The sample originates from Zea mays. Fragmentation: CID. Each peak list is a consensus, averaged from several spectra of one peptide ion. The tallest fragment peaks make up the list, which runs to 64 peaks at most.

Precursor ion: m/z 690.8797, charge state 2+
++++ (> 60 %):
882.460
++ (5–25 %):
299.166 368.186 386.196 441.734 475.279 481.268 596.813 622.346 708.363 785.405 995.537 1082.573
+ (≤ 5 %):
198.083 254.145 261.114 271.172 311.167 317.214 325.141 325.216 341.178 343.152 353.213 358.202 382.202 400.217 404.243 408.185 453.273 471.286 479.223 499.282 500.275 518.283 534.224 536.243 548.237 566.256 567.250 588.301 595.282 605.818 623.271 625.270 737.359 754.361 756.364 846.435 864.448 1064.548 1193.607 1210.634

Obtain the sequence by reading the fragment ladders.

Precursor m/z 690.8797 at 2+ works out to 1379.745 Da neutral mass.

y ladder as read from the C-terminus, with water plus a proton (19.018) as the base:
y? 317.214: +298.196 = unidentified residues
y? 404.243: +87.029 = S
y? 475.279: +71.036 = A
y? 622.346: +147.067 = F
y? 785.405: +163.059 = Y
y? 882.460: +97.055 = P
y? 995.537: +113.077 = L/I
y? 1082.573: +87.036 = S
y? 1210.634: +128.061 = Q
Interval from the last y ion to the full peptide (MH+): 170.12 = a gap that could be A + V, or G + L/I

Reading the b ions from the N-terminus, with a proton (1.007) as the start:
b? 299.166: +298.159 = unidentified residues
b? 386.196: +87.030 = S
b? 499.282: +113.086 = L/I

Together the steps give [170.12 Da]QSLPYFAS[298.196 Da], with each open stretch written as its mass. Mass does not tell L from I, so L stands for either.

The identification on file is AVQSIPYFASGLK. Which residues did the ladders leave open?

AV accounts for the 170.12 gap (calc. 170.106).
GLK accounts for the 298.196 gap (calc. 298.200).
Calculated mass 1379.745 Da; observed 1379.745 Da.

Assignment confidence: very high, 99%
Peak annotations:
ion	m/z
a3	271.172
b3	299.166
y3	317.214
a4	358.202
b4-H2O	368.186
b4	386.196
y4	404.243
internal-PYF	408.185
y8^2	441.734
a5	471.286
y5	475.279
internal-PYFA	479.223
b5-H2O	481.268
b5	499.282
internal-PYFAS	566.256
internal-PYFAS M+1	567.250
y11-H2O^2	596.813
y11^2	605.818
y6	622.346
internal-PYFASG	623.271
y7	785.405
y8-H2O	864.448
y8	882.460
y9	995.537
y10	1082.573
y11-NH3	1193.607
y11	1210.634